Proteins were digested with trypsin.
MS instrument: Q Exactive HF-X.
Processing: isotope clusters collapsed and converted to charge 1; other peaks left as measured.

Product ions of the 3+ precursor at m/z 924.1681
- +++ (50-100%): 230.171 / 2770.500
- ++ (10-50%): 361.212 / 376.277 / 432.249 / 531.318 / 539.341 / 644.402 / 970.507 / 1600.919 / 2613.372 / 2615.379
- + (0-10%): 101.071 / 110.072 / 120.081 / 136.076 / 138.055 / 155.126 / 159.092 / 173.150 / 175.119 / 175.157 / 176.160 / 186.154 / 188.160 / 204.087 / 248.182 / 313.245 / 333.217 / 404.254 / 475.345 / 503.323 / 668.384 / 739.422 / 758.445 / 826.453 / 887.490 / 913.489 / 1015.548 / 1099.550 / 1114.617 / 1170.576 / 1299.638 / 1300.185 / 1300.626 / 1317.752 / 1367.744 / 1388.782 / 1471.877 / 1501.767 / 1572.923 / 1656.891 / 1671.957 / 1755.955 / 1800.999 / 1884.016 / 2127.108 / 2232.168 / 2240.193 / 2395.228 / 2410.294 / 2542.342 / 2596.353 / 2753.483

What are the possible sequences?
[TMT6plex]-MAVLNEQVK[TMT6plex]EAEGSSAEYK[TMT6plex]
ID confidence: high, 99%

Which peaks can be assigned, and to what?
imm(Q) at 101.07, imm(Y) at 136.08, intact tag at 230.17, a1 at 333.22, b1 at 361.21, y1 at 376.28, a2 at 404.25, b2 at 432.25, a3 at 503.32, b3 at 531.32, y2 at 539.34, b4 at 644.40, y3 at 668.38, y4 at 739.42, b5 at 758.45, y5 at 826.45, b6 at 887.49, y6 at 913.49, y7 at 970.51, b7 at 1015.55, y8 at 1099.55, b8 at 1114.62, y10 at 1299.64, b9 at 1471.88, a10 at 1572.92, b10 at 1600.92, y11 at 1656.89, b11 at 1671.96, y12 at 1755.96, b12 at 1801.00, y13 at 1884.02, y15 at 2127.11, b17 at 2232.17, y16 at 2240.19, b18 at 2395.23, y18 at 2410.29, precursor at 2770.50

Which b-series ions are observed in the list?
b1, b2, b3, b4, b5, b6, b7, b8, b9, b10, b11, b12, b17 and b18.

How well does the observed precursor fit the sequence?
The theoretical m/z is 924.1682, which gives an error of -0.1 ppm.

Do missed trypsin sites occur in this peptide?
Number missed: 1, directly after K9.

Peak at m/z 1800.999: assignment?
The ion b12 accounts for m/z 1800.999: the first 12 residues (MAVLNEQVKEAE), charge 1+.